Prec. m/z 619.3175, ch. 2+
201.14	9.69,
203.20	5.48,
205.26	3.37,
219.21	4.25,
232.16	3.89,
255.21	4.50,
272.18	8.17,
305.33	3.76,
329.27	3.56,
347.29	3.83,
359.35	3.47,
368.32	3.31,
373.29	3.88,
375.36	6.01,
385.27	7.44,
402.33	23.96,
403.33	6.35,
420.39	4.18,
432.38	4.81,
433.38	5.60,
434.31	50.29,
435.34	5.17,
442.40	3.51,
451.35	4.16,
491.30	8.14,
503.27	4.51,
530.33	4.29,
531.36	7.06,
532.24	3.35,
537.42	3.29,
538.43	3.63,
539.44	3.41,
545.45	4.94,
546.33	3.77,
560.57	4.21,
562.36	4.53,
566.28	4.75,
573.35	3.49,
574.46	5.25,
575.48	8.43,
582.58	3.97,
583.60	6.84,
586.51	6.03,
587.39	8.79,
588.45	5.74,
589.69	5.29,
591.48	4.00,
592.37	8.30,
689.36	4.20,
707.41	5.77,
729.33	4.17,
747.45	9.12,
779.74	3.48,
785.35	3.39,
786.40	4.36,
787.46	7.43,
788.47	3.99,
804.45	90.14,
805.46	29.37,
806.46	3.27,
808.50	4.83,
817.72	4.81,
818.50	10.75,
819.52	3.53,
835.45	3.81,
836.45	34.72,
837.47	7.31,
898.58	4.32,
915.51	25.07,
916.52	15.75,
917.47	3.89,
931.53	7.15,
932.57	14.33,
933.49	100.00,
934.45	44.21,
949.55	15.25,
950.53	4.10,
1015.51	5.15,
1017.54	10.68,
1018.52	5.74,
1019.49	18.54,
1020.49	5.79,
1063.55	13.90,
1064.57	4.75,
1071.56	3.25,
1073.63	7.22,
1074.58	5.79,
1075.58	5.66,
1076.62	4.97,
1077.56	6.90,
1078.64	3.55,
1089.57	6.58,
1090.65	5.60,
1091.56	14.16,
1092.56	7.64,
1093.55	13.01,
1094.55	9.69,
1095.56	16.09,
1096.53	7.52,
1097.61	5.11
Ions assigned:
* 402.33 = y3
* 531.36 = y4
* 747.45 = y6
* 804.45 = y7
* 434.31 = b1
* 491.30 = b2
* 707.41 = b4
* 836.45 = b5
* 949.55 = b6
* 1063.55 = b7
* 272.18 = y2-NH3
* 385.27 = y3-NH3
* 786.40 = y7-H2O
* 787.46 = y7-NH3
* 689.36 = b4-H2O
* 818.50 = b5-H2O
* 931.53 = b6-H2O
* 592.37 = a3
* 403.33 = y3+i
* 435.34 = b1+i
* 532.24 = y4+i
* 788.47 = y7-NH3+i
* 805.46 = y7+i
* 819.52 = b5-H2O+i
* 837.47 = b5+i
* 950.53 = b6+i
* 1064.57 = b7+i
Call: [iTRAQ8plex]-EGESEINR (confidence 99%)
Bond coverage: 6 of 7
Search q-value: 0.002
Source protein: Cytoskeleton-associated protein 4 (Ckap4, D3ZH41)
Residues: 171-178
Precursor neutral mass: 1236.620 Da

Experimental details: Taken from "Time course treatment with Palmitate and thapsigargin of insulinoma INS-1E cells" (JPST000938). This sample is of Rattus rattus origin. Sample conditions: material: INS-1E insulinoma cells; strain: INS-1E. The proteins were cleaved with trypsin. Spectra from LTQ Orbitrap Velos, fragmentation method CID. The fragment scans are low resolution (about ±0.5 m/z).